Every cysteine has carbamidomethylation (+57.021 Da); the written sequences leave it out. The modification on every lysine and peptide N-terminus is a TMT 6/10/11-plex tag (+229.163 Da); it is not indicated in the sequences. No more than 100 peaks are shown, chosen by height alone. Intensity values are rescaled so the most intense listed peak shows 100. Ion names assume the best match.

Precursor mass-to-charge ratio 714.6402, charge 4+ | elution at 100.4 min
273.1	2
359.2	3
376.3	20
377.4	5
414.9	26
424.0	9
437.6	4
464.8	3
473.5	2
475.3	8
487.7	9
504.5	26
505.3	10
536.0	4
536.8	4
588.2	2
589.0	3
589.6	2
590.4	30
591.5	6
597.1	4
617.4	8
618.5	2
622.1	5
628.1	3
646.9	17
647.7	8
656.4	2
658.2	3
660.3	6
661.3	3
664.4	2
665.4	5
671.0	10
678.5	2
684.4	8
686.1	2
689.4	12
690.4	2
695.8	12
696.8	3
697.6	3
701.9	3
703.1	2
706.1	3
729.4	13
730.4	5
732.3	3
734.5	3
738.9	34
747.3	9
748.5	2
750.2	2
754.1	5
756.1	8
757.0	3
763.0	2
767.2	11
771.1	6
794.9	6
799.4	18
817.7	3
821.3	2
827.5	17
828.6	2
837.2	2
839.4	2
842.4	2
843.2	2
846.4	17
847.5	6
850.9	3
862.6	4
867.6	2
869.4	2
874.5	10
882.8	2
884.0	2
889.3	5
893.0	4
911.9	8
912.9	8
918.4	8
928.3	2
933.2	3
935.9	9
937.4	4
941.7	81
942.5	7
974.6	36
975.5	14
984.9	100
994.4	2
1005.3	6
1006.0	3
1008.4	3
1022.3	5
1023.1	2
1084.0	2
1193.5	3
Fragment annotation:
m/z 376.3: y1
m/z 475.3: y2
m/z 590.4: y3
m/z 689.4: y4
m/z 874.5: y6
m/z 893.0: y15^2
m/z 941.7: y16^2
m/z 660.3: b4
m/z 747.3: b5
m/z 846.4: b6
m/z 974.6: b7
m/z 487.7: b7^2
m/z 359.2: y1-NH3
m/z 799.4: y5-H2O
m/z 729.4: b5-H2O
m/z 377.4: y1 iso1
m/z 591.5: y3 iso1
m/z 661.3: b4 iso1
m/z 690.4: y4 iso1
m/z 730.4: b5-H2O iso1
m/z 748.5: b5 iso1
m/z 847.5: b6 iso1
m/z 975.5: b7 iso1
Peptide call: TTDLSVQPPSADLEVQAGQVDVK, 0.99
Elemental formula: C118[13C]8H209N29[15N]2O43 | Theoretical neutral mass: 2854.5330 Da | Share of listed intensity explained: 38% | Bond coverage: 10 of 22 | Measured neutral mass: 2854.532 Da

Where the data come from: In terms of species, the sample is from Homo sapiens. Sample details: fraction: 17. Enzymatic digestion was performed using trypsin. For these measurements the instrument was Orbitrap Fusion Lumos and fragmentation was done by CID. The fragment scans are low resolution (about ±0.5 m/z).